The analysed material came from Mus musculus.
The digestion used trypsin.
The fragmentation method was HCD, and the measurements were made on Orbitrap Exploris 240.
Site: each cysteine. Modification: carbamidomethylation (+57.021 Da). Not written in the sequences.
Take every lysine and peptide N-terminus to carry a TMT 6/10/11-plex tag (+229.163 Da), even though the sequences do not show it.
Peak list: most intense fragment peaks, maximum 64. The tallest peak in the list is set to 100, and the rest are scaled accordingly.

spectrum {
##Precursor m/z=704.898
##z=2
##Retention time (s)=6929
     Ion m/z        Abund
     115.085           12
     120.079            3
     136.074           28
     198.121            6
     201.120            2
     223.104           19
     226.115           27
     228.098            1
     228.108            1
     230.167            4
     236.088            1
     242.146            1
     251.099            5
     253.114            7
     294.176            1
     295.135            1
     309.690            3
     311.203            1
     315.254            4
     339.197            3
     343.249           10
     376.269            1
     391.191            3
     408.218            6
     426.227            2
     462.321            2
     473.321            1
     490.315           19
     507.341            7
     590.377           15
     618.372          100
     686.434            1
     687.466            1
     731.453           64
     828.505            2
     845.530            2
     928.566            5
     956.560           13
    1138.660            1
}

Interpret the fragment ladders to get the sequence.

Precursor m/z 704.898 at 2+ works out to 1407.781 Da neutral mass.

The b series is read from the N-terminus and starts from a proton (1.007):
b1 343.249: +342.242 = L/I with the terminal +229.16
b2 490.315: +147.066 = F
b3 618.372: +128.057 = Q
b4 731.453: +113.081 = L/I
b5 828.505: +97.052 = P
b6 956.560: +128.055 = Q
Interval from the last b ion to the full peptide (MH+ less H2O): 434.22 = residues left unassigned

These steps get as far as LFQLPQ(434.22 Da), leaving the gaps open. Mass does not tell L from I, so L stands for either.

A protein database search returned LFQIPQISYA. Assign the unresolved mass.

434.22 Da is ISYA, whose residues add up to 434.217.
The peptide's calculated mass is 1407.796 Da.

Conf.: confident
Annotated peaks: imm(F) at 120.08, imm(Y) at 136.07, internal-PQ-CO at 198.12, internal-IS at 201.12, internal-SY-CO at 223.10, internal-PQ at 226.12, intact tag at 230.17, internal-QI at 242.15, internal-SY at 251.10, y2 at 253.11, a1 at 315.25, internal-QIP at 339.20, b1 at 343.25, internal-PQIS at 426.23, a2 at 462.32, b2 at 490.32, a3 at 590.38, b3 at 618.37, b4 at 731.45, b5 at 828.51, a6 at 928.57, b6 at 956.56, b8-H2O at 1138.66